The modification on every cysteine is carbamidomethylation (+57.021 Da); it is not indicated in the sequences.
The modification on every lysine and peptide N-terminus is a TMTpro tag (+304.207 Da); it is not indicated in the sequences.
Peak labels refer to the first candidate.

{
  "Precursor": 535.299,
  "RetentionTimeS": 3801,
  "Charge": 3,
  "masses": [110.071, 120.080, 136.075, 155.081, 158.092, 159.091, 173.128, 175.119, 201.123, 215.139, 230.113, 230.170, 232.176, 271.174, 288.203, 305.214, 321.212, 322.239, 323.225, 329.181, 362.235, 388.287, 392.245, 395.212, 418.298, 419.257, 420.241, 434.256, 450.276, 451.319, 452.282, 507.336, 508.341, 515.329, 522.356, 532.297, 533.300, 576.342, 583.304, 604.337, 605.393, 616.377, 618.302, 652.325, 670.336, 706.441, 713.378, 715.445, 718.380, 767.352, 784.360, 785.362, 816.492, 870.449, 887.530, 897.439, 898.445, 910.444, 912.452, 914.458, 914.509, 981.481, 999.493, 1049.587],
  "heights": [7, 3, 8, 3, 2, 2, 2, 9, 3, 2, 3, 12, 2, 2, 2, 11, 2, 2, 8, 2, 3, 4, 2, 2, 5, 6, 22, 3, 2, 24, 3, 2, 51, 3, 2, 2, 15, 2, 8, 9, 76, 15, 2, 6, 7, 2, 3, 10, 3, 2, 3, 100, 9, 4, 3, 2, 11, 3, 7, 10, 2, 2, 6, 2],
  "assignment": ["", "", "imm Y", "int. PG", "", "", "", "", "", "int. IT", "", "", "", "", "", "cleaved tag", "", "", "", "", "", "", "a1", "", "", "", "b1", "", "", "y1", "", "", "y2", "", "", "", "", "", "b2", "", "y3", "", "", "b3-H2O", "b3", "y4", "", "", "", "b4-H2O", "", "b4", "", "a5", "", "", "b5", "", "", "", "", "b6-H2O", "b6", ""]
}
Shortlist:
- DYSDITPGK [0.99]
PTMs: only the fixed ones; Backbone bonds with an ion: 8 of 8; Protein: General transcription factor IIE subunit 2 (Gtf2e2, Q9D902); Protein positions: 284-292; Organism: Mus musculus; Observed mass: 1602.875 Da; Order not fixed by the main ion series: none

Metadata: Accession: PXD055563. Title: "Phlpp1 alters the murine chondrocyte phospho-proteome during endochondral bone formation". Source organism: Mus musculus. Recorded for this sample: material: chondrocytes; extract: total protein (unenriched); fraction: 12. Proteins were cut into peptides with trypsin. Data acquired on Orbitrap Fusion Lumos.